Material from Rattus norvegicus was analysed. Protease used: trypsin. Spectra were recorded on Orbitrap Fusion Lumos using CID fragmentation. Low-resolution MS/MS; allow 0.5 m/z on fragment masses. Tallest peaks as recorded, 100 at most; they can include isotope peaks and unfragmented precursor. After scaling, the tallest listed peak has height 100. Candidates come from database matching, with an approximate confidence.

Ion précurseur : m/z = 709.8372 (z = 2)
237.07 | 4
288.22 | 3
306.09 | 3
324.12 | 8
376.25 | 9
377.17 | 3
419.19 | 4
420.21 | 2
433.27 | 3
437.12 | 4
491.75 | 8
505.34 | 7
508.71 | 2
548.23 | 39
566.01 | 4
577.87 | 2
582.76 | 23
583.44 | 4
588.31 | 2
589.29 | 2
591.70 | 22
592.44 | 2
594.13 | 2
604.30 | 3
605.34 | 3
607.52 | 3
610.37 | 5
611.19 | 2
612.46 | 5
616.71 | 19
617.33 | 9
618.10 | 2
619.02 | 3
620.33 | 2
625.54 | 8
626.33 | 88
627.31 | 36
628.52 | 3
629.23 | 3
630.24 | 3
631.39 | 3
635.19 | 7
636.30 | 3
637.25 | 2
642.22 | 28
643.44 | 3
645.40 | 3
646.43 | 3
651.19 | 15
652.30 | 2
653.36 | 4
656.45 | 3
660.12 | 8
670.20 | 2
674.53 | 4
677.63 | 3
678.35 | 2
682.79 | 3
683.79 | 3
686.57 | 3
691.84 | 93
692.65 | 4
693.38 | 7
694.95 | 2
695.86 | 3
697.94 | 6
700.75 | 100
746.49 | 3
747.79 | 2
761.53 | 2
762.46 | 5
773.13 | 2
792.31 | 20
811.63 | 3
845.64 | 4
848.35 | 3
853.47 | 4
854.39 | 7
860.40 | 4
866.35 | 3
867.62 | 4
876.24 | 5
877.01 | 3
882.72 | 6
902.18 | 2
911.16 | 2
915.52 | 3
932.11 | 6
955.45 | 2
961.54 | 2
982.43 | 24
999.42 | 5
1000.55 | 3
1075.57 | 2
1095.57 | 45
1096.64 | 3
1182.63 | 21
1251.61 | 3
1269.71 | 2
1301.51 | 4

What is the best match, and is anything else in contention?
(+229.16)-SFYPEEISSM - 0.99

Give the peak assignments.
y2	237.07
y3	324.12
y4	437.12
y7	792.31
y8	955.45
b5	853.47
b6	982.43
b7	1095.57
b8	1182.63
b9	1269.71
y3-H2O	306.09
y4-H2O	419.19
b9-H2O	1251.61
p-H2O^2+	700.75
b7 13C	1096.64

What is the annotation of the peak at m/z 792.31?
What appears at m/z 792.31 is y7, namely the last 7 residues (PEEISSM), charge 1+.

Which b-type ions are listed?
b5, b6, b7, b8 and b9.

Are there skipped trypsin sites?
None present.